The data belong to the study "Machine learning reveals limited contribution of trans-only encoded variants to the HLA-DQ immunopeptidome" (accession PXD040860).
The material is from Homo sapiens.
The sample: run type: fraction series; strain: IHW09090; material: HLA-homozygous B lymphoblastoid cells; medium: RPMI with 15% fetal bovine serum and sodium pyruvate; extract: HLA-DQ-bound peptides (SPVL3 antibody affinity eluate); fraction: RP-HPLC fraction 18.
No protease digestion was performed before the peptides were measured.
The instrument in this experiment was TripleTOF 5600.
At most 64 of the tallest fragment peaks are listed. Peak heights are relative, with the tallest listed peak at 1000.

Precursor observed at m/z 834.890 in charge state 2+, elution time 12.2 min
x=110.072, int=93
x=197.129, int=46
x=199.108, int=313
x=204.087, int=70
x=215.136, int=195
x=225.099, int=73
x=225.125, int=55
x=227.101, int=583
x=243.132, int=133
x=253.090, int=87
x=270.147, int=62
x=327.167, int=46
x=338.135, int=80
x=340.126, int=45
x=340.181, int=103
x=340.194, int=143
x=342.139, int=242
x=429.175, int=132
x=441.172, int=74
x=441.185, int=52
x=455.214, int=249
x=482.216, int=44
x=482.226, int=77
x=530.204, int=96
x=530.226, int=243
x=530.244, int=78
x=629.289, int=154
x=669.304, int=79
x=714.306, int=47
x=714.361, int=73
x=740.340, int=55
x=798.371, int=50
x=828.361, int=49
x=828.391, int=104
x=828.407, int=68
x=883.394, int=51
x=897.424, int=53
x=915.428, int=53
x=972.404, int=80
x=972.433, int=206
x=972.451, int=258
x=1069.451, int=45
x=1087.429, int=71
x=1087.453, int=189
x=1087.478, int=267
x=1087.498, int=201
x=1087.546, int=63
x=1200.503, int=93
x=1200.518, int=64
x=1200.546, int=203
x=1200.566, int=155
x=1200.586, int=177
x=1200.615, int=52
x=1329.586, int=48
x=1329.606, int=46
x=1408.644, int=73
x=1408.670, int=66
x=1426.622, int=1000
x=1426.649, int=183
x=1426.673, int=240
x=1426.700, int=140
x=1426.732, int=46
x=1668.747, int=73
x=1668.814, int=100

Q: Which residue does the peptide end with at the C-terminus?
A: A, alanine.

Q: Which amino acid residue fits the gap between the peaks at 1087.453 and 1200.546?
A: The gap equals 113.093 and corresponds to leucine or isoleucine (L/I), which has a residue mass of 113.084.

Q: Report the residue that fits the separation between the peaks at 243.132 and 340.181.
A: Gap 97.049: proline (P), residue mass 97.053.

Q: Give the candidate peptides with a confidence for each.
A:
1. IEPELDGSAQVTSHDA | 0.99

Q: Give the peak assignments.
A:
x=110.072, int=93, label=Imm-H
x=197.129, int=46, label=none
x=199.108, int=313, label=none
x=204.087, int=70, label=none
x=215.136, int=195, label=a2
x=225.099, int=73, label=none
x=225.125, int=55, label=b2-H2O
x=227.101, int=583, label=none
x=243.132, int=133, label=b2
x=253.090, int=87, label=none
x=270.147, int=62, label=none
x=327.167, int=46, label=none
x=338.135, int=80, label=none
x=340.126, int=45, label=SHD internal
x=340.181, int=103, label=b3
x=340.194, int=143, label=none
x=342.139, int=242, label=y3
x=429.175, int=132, label=y4
x=441.172, int=74, label=TSHD internal
x=441.185, int=52, label=none
x=455.214, int=249, label=PELD internal
x=482.216, int=44, label=none
x=482.226, int=77, label=none
x=530.204, int=96, label=none
x=530.226, int=243, label=y5
x=530.244, int=78, label=none
x=629.289, int=154, label=y6
x=669.304, int=79, label=none
x=714.306, int=47, label=none
x=714.361, int=73, label=none
x=740.340, int=55, label=none
x=798.371, int=50, label=none
x=828.361, int=49, label=none
x=828.391, int=104, label=y8
x=828.407, int=68, label=none
x=883.394, int=51, label=none
x=897.424, int=53, label=y9-H2O
x=915.428, int=53, label=y9
x=972.404, int=80, label=none
x=972.433, int=206, label=y10
x=972.451, int=258, label=none
x=1069.451, int=45, label=y11-H2O
x=1087.429, int=71, label=none
x=1087.453, int=189, label=y11
x=1087.478, int=267, label=none
x=1087.498, int=201, label=none
x=1087.546, int=63, label=none
x=1200.503, int=93, label=none
x=1200.518, int=64, label=none
x=1200.546, int=203, label=y12
x=1200.566, int=155, label=none
x=1200.586, int=177, label=none
x=1200.615, int=52, label=none
x=1329.586, int=48, label=y13
x=1329.606, int=46, label=none
x=1408.644, int=73, label=y14-H2O
x=1408.670, int=66, label=none
x=1426.622, int=1000, label=none
x=1426.649, int=183, label=y14
x=1426.673, int=240, label=none
x=1426.700, int=140, label=none
x=1426.732, int=46, label=none
x=1668.747, int=73, label=none
x=1668.814, int=100, label=none

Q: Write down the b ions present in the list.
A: b2 and b3.